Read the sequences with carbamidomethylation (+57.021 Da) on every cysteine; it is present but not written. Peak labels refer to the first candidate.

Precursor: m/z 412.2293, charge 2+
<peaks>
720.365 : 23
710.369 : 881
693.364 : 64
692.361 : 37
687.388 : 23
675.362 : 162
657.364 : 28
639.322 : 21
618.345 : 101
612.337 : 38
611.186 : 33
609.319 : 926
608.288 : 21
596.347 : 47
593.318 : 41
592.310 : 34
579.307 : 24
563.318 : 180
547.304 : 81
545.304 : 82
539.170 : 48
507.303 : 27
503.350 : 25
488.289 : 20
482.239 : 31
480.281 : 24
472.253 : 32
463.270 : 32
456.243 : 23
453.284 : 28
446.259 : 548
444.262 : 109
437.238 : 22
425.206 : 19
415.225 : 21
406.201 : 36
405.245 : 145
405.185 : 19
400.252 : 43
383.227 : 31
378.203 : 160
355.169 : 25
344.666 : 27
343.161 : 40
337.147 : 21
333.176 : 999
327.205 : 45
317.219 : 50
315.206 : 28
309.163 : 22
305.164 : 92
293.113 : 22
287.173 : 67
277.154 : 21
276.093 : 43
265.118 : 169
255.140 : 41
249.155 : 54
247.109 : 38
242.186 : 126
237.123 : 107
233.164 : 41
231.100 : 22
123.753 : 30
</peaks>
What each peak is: 333.176 is y3+; 446.259 is y4+; 609.319 is y5+; 305.164 is y5++; 710.369 is y6+; 378.203 is b3+; 692.361 is y6-H2O+; 237.123 is int(TY-CO); 242.186 is int(LK); 247.109 is int(TY-H2O); 265.118 is int(TY); 277.154 is int(YL); 405.245 is int(YLK)
Best hit: ITYLKGE 90%
Modified residues: none
Elemental formula: C38H62N8O12
Cleavages seen: 4 of 6
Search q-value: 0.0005
Species: Staphylococcus aureus
Neutral mass: 822.444 Da

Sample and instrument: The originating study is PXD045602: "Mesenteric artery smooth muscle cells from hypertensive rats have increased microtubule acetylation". The biological source of the sample is Rattus norvegicus. Recorded for this sample: material: mesenteric artery; extract: anti-acetylated tubulin immunoprecipitation, trypsin and Glu-C digest. Proteolysis was carried out with trypsin. Note that the instrument was timsTOF Pro. Peaks come from MaxQuant's processed lists, in which most multiply charged fragments are given as 1+.